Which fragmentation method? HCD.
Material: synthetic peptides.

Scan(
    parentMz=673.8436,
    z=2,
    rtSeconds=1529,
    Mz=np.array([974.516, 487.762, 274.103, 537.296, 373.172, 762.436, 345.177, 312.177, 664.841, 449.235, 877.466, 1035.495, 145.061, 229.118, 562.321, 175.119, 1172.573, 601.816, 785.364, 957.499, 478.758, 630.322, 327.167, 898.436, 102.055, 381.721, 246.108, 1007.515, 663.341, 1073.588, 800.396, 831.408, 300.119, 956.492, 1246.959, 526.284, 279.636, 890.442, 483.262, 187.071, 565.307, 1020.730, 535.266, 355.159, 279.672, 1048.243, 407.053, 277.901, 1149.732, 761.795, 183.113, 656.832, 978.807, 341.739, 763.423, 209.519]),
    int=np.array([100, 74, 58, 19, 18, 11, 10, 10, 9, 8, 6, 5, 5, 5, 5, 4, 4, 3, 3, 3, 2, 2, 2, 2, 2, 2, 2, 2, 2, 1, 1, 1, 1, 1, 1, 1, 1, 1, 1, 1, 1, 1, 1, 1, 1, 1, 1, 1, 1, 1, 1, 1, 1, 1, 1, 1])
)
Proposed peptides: {"SGEVPDSLLHHR": 0.99}
PTMs: none | Elemental formula: C57H91N19O19 | Calculated mass: 1345.6739 Da | Mass error: -0.9 ppm | Intensity explained: 91% | Backbone bonds with an ion: 10 of 11 | Measured neutral mass: 1345.673 Da | Order taken from the database: S7-L8
Assigned peaks:
- y8, 974.516
- y8++, 487.762
- b3, 274.103
- y9++, 537.296
- b4, 373.172
- y6, 762.436
- a4, 345.177
- y2, 312.177
- p-H2O++, 664.841
- y3, 449.235
- y7, 877.466
- b2, 145.061
- internal EV, 229.118
- y4, 562.321
- y1, 175.119
- b11, 1172.573
- y10++, 601.816
- b8, 785.364
- y8-NH3, 957.499
- y8-H2O++, 478.758
- y11++, 630.322
- imm(E), 102.055
- y6++, 381.721
- a3, 246.108
- internal PDSLLH, 663.341
- y9, 1073.588
- internal PDS, 300.119
- internal PDSLL, 526.284
- internal GE, 187.071
- b4-H2O, 355.159